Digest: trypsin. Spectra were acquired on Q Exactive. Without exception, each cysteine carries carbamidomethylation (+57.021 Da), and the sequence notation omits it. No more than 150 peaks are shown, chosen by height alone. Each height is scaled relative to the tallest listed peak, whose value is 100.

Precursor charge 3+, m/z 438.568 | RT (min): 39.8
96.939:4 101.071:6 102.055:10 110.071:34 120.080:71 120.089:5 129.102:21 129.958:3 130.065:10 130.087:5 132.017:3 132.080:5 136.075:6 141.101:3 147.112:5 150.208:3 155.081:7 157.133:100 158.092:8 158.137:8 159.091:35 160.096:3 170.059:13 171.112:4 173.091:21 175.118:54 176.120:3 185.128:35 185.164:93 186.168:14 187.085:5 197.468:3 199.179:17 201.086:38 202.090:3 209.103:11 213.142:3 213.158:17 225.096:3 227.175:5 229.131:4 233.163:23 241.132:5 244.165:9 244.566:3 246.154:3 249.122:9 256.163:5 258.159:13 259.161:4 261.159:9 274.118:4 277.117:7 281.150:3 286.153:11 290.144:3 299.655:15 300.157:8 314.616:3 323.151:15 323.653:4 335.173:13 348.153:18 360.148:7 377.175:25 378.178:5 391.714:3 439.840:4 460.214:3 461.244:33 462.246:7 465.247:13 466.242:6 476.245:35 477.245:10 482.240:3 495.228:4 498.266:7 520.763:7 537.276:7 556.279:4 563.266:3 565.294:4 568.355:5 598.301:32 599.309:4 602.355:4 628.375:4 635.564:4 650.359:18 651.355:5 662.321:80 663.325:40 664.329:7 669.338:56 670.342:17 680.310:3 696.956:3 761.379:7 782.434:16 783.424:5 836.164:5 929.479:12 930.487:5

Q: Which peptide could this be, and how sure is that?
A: ALAEFIAHSQAR
Assignment confidence: very strong
Other possibilities: none in contention

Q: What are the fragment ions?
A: 101.07 = Imm-Q, 102.06 = Imm-E, 110.07 = Imm-H, 120.08 = Imm-F, 157.13 = a2+, 158.09 = y1-NH3+, 158.14 = a2+ isotope, 173.09 = internal AE-CO, 175.12 = y1+, 176.12 = y1+ isotope, 185.13 = b2+, 201.09 = internal AE, 202.09 = internal AE isotope, 209.10 = internal AH, 225.10 = internal HS, 229.13 = y2-NH3+, 233.16 = internal FI-CO, 246.15 = y2+, 249.12 = internal EF-CO, 256.16 = b3+, 261.16 = internal FI, 277.12 = internal EF, 299.66 = y5++, 300.16 = y5++ isotope, 335.17 = y6++, 348.15 = internal AEF, 391.71 = y7++, 461.24 = y4+, 462.25 = y4+ isotope, 465.25 = y8++, 520.76 = y9-H2O++, 556.28 = y10-H2O++, 565.29 = y10++, 598.30 = y5+, 599.31 = y5+ isotope, 669.34 = y6+, 670.34 = y6+ isotope, 929.48 = y8+, 930.49 = y8+ isotope